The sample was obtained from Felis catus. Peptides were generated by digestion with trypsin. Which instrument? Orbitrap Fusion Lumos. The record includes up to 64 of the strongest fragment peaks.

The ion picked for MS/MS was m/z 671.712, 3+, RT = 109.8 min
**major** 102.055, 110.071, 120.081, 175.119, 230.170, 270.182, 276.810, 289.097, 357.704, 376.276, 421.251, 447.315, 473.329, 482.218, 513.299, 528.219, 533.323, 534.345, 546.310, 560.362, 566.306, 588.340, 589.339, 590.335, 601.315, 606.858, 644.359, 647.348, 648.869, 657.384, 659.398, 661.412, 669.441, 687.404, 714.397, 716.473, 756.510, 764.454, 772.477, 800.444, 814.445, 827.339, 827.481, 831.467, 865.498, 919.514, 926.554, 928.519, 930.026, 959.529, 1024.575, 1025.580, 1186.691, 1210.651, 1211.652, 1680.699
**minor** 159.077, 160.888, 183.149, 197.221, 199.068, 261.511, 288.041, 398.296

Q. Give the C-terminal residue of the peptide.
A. It is lysine (K).

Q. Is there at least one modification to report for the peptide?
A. Affirmative: a TMT 6/10/11-plex tag on the N-terminus and a TMT 6/10/11-plex tag on K15.

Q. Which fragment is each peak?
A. cleaved tag = 230.170 | y1 = 376.276 | b6 = 827.481 | b5 = 714.397 | y3 = 534.345 | b4 = 601.315 | immonium H = 110.071 | y2 = 447.315 | immonium E = 102.055 | b7 = 926.554 | y5 = 800.444

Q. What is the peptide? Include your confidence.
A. (tmt)-DAANILVMGVEHSAK(tmt) (99%)